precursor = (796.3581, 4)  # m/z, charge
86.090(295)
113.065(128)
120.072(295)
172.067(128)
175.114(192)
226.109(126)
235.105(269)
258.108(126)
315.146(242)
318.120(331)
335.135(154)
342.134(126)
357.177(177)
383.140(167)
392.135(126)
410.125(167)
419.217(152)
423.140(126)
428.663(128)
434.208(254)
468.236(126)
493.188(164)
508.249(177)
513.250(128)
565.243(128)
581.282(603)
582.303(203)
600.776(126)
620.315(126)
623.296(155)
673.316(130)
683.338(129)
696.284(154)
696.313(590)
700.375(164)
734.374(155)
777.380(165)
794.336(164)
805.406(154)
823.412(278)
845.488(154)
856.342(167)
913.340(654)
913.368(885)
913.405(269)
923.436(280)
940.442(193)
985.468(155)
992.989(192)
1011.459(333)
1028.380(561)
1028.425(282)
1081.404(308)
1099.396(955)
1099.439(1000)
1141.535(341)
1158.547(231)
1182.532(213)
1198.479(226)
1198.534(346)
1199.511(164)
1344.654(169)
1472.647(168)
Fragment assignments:
581.282,y4
696.313,y5
856.342,y6
913.368,y7
1028.380,y8
1099.439,y9
1198.479,y10
940.442,b8
1011.459,b9
1158.547,b10
992.989,b17^2
318.120,y2-NH3
1081.404,y9-H2O
1141.535,b10-NH3
357.177,internal-QDL
Candidate: GMEQFPHLAFWQDLGNLVADGC(cam)DFVC(cam)R (0.90)
Elemental formula: C141H204N38O41S3
Calculated monoisotopic mass: 3181.4208 Da
Precursor mass error: -5.5 ppm
Intensity explained: 38%
Cleavages seen: 10 of 26
Neutral mass: 3181.403 Da

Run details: Species of origin: Homo sapiens. Experimental condition: strain: induced pluripotent stem cell line 606A1, passage 46; material: cell lysate. Peptides were generated by digestion with trypsin. These spectra were measured on TripleTOF 5600.